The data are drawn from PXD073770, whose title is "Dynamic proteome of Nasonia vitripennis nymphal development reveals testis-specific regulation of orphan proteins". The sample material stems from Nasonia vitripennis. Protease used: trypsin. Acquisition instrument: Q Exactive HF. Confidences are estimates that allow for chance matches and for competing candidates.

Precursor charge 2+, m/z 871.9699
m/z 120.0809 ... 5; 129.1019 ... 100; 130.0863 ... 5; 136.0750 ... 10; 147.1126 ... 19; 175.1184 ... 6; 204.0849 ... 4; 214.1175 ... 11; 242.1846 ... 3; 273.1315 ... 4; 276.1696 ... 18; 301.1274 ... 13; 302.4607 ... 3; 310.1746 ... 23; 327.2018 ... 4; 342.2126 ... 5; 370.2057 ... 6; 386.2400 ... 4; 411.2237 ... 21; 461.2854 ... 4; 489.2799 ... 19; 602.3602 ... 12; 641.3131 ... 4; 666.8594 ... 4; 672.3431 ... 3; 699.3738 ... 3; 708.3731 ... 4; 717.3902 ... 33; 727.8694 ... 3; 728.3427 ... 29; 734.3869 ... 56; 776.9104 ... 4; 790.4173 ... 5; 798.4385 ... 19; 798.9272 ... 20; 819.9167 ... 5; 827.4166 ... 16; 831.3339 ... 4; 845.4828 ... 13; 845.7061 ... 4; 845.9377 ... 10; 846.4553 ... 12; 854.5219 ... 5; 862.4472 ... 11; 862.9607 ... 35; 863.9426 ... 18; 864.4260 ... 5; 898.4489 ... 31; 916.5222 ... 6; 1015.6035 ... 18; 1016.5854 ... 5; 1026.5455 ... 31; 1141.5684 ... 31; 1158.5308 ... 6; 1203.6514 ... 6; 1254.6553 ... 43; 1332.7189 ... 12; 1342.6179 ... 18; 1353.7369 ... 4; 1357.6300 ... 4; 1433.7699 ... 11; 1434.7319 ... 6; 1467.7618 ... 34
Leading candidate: FKGGVLDKAVSTETYK, probability 99%
PTMs: none | Calculated monoisotopic mass: 1741.9251 Da | Precursor mass error: +0.1 ppm | Explained intensity: 78% | Source protein: Apolipophorins (100120378, A0A7M7G5E8) | Location: 226-241 | Protein's organism: Nasonia vitripennis
Ions assigned: F immonium at 120.0809, y1-18 at 129.1019, y1-17 at 130.0863, Y immonium at 136.0750, y1 at 147.1126, internal GGV at 214.1175, b2 at 276.1696, y2 at 310.1746, internal GGVL at 327.2018, internal KGGV at 342.2126, internal KAVS at 386.2400, y3 at 411.2237, a5 at 461.2854, b5 at 489.2799, b6 at 602.3602, y5 at 641.3131, b13^2 at 666.8594, b7-18 at 699.3738, b14-18^2 at 708.3731, b7 at 717.3902, y6 at 728.3427, y14^2 at 734.3869, y15^2 at 798.4385, y7 at 827.4166, b8 at 845.4828, p-18^2 at 862.9607, y8 at 898.4489, b9 at 916.5222, b10 at 1015.6035, y9 at 1026.5455, y10 at 1141.5684, y11 at 1254.6553, b13 at 1332.7189, y12 at 1353.7369, b14 at 1433.7699, y14 at 1467.7618